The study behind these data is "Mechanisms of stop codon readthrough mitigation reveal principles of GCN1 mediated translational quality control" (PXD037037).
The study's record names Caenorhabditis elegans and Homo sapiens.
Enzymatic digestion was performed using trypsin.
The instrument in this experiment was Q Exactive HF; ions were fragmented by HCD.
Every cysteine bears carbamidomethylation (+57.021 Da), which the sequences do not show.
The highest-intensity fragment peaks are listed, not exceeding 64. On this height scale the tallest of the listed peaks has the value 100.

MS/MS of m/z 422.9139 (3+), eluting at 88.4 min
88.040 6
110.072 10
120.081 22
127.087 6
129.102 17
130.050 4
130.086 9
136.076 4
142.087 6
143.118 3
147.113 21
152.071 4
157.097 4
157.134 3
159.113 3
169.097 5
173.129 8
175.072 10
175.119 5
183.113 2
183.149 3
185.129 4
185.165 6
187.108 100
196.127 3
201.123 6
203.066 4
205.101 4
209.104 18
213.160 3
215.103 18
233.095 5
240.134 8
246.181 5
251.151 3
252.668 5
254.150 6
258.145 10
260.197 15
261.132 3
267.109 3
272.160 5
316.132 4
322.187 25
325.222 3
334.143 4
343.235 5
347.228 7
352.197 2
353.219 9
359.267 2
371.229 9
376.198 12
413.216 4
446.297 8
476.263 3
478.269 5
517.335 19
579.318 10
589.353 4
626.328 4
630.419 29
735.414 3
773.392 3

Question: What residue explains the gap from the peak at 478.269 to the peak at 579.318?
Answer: A difference of 101.049 is observed; it matches threonine (T), residue mass 101.048.

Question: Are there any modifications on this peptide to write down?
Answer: None.

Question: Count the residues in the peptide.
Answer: 12 residues long.

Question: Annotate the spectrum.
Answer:
- 147.11: y1
- 246.18: y2
- 347.23: y3
- 478.27: y4
- 579.32: y5
- 735.41: y7
- 209.10: b2
- 322.19: b3
- 589.35: b6
- 129.10: y1-H2O
- 130.09: y1-NH3
- 240.13: int(GVT-H2O)
- 258.15: int(GVT)
- 316.13: int(TMT-H2O)
- 334.14: int(TMT)
- 371.23: int(IGVT)
- 110.07: H immonium

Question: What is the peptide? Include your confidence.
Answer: AHIPIGVTMTVK
How sure: very strong, 99%

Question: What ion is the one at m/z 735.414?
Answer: m/z 735.414 is y7: the last 7 residues (GVTMTVK), charge 1+.